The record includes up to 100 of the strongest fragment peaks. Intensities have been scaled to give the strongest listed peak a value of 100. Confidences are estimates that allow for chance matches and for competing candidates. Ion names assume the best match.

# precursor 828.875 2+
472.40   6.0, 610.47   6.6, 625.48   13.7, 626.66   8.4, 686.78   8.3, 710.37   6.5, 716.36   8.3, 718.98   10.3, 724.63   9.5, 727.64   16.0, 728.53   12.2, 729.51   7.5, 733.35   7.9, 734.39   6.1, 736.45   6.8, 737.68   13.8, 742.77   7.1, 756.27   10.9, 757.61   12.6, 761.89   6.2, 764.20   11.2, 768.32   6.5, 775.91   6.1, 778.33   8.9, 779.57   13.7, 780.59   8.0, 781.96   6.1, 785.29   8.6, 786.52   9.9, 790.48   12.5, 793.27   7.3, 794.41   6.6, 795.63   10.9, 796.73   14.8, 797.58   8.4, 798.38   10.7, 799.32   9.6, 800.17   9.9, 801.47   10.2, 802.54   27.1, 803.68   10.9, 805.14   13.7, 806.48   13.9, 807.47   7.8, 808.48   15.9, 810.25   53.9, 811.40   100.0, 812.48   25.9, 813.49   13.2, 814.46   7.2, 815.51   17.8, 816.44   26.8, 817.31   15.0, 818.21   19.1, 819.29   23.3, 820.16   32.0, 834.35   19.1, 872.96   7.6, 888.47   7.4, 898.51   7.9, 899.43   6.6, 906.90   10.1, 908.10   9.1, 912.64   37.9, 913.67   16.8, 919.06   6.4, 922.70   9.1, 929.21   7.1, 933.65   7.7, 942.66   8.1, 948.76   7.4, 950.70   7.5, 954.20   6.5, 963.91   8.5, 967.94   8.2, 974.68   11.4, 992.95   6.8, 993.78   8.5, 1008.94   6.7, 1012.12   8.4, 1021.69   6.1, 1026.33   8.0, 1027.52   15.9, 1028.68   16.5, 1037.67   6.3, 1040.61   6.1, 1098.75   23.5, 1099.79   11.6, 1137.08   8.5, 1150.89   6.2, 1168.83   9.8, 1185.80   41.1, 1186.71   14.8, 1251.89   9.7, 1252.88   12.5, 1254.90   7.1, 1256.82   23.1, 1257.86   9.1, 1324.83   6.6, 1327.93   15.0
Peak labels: 610.47 y4; 724.63 y5; 811.40 y6; 912.64 y7; 1098.75 y8; 1185.80 y9; 1256.82 y10; 1327.93 y11; 472.40 b5; 933.65 b9; 1324.83 b12; 820.16 p-H2O^2; 812.48 y6 iso1; 913.67 y7 iso1; 1099.79 y8 iso1; 1186.71 y9 iso1; 1257.86 y10 iso1
Possible sequences:
1) SNQAASWTSNNYWK 99%
Elemental formula: C73H101N21O24
Intensity explained: 30%
Cleavages seen: 9 of 13
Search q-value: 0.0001
Neutral mass: 1655.735 Da
Residues whose order the peaks leave open: S1-Q3, N11-Y12, W13-K14

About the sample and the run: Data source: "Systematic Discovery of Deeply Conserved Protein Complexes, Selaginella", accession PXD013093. The specimen is from Selaginella moellendorffii. Conditions of this sample: run type: fraction series; material: green tissue; extract: native protein extract, size exclusion chromatography; fraction: SEC fraction 26. Protein digestion was performed with trypsin. Acquisition instrument: Orbitrap Fusion Lumos. Low-resolution MS/MS; allow 0.5 m/z on fragment masses.